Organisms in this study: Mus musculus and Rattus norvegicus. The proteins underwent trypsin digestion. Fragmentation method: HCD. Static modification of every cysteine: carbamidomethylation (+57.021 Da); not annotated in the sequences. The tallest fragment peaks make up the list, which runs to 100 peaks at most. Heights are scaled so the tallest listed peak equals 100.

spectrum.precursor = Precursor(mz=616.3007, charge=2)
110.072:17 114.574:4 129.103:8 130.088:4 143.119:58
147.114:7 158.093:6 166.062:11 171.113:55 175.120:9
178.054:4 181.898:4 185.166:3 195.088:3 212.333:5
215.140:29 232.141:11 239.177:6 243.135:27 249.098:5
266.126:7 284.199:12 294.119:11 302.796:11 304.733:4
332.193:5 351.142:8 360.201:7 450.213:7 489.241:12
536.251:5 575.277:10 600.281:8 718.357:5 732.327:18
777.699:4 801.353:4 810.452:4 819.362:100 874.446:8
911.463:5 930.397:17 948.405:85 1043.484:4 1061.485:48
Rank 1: AVIESDQEQGR - very strong
Modified residues: none; Monoisotopic mass: 1230.5840 Da; Bonds covered: 8 of 10; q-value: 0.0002; Protein: Secernin-1 (Scrn1, Q6AY84); Residues: 356-366
Assigned peaks: 175.120 (y1); 232.141 (y2); 360.201 (y3); 489.241 (y4); 732.327 (y6); 819.362 (y7); 948.405 (y8); 1061.485 (y9); 171.113 (b2); 284.199 (b3); 158.093 (y1-NH3); 600.281 (y5-NH3); 801.353 (y7-H2O); 930.397 (y8-H2O); 1043.484 (y9-H2O); 143.119 (a2); 215.140 (int(IE-CO)); 243.135 (int(IE))